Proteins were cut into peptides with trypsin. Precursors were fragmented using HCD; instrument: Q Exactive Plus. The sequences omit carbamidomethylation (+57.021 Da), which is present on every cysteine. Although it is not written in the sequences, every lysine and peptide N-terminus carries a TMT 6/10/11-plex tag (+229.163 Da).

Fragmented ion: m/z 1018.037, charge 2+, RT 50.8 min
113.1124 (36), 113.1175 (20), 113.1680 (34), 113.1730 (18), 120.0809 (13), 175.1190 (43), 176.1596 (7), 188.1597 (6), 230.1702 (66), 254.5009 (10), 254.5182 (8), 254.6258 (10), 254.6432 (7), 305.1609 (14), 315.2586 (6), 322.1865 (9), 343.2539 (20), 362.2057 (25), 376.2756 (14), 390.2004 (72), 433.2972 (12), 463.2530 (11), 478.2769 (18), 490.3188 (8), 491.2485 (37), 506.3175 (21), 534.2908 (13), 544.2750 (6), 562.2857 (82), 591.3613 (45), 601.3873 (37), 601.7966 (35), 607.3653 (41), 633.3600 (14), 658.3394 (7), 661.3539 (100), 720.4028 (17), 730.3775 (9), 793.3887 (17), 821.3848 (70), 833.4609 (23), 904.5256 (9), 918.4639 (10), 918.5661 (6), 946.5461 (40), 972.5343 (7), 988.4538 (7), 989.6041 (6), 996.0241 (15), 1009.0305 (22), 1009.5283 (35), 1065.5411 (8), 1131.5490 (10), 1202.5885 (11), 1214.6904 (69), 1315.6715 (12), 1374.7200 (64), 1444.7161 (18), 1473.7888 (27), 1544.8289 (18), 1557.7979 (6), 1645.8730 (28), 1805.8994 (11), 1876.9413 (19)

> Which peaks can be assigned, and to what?
* 175.12 = y1 +R
* 322.19 = y2 +F
* 478.28 = y4 +GV
* 591.36 = y5 +L
* 720.40 = y6 +E
* 904.53 = y8 +AI
* 1214.69 = y11 +PVN
* 1374.72 = y12 +C
* 1473.79 = y13 +V
* 1544.83 = y14 +A
* 1645.87 = y15 +T
* 390.20 = b1 +C
* 491.25 = b2 +T
* 562.29 = b3 +A
* 661.35 = b4 +V
* 821.38 = b5 +C
* 1131.55 = b8 +PVN
* 1202.59 = b9 +A
* 1315.67 = b10 +I
* 1444.72 = b11 +E
* 1557.80 = b12 +L
* 305.16 = y2-NH3
* 544.28 = b3-H2O
* 362.21 = a1
* 463.25 = a2
* 534.29 = a3
* 633.36 = a4
* 793.39 = a5
* 1009.03 = precursor-H2O++
* 1009.53 = precursor-NH3++
* 120.08 = Imm-F
* 230.17 = cleaved tag

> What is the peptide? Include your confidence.
CTAVCPVNAIELGVFR
ID confidence: confident
Other possibilities: none

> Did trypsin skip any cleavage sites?
No site was missed.

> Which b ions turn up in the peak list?
b1, b2, b3, b4, b5, b8, b9, b10, b11 and b12.

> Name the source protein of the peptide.
glutamate synthase (NADPH) (DQK91_01380, A0A6P1ZLD3), residues 34 to 49.